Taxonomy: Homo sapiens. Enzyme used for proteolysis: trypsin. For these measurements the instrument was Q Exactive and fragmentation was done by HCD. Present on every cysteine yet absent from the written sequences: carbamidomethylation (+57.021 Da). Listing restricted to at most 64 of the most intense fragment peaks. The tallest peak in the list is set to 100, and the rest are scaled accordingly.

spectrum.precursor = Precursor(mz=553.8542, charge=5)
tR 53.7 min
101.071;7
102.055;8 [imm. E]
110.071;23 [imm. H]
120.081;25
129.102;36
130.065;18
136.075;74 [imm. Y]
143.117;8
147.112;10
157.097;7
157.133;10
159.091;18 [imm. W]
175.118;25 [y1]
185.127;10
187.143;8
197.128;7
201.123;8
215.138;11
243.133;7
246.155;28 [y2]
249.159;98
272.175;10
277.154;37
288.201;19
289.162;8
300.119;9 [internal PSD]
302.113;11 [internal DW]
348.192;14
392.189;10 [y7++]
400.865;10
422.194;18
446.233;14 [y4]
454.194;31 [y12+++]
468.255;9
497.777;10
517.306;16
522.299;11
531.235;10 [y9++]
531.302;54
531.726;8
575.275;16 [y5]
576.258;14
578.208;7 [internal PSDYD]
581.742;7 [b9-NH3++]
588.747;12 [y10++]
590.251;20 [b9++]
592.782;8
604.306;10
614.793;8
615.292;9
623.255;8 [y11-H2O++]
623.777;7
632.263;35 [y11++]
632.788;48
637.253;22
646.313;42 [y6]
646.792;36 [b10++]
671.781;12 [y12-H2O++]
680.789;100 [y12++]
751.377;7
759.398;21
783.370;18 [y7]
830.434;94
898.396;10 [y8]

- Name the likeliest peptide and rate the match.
  M[Oxidation]DKEETKDWILPSDYDHAEAEAR
Est. probability: 0.98

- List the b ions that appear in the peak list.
  b9 and b10.